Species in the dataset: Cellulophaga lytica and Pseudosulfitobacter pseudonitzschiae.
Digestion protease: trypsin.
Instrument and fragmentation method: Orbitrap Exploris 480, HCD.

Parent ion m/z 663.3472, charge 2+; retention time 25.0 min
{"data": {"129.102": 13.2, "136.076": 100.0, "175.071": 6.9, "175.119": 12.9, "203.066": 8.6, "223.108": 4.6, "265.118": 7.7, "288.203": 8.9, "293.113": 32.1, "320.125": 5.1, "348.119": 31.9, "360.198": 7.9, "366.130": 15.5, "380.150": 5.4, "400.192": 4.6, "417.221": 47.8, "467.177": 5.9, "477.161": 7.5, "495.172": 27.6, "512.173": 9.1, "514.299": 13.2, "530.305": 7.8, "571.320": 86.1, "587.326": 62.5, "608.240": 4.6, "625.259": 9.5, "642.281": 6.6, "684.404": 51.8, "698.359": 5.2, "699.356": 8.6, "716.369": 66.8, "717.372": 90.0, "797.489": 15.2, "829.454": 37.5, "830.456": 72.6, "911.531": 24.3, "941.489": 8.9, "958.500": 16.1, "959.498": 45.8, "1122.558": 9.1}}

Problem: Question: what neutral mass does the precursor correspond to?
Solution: With 1.00728 as the proton mass, (m/z − 1.00728) × 2 = 1324.680 Da.

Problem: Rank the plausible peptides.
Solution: GDGGQNLIGPEIR
Estimated confidence: 99%

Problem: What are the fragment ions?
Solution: [(571.32, "y5"), (684.40, "y6"), (911.53, "y8"), (797.49, "y7"), (514.30, "y4"), (175.12, "y1"), (625.26, "b7-NH3"), (512.17, "b6-NH3"), (288.20, "y2"), (642.28, "b7")]

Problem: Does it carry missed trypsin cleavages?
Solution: No site was missed.

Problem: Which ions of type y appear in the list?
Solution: y1, y2, y4, y5, y6, y7 and y8.

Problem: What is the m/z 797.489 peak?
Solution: The peak at m/z 797.489 belongs to y7, i.e. the last 7 residues (LIGPEIR), charge 1+.

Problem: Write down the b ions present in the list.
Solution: b7.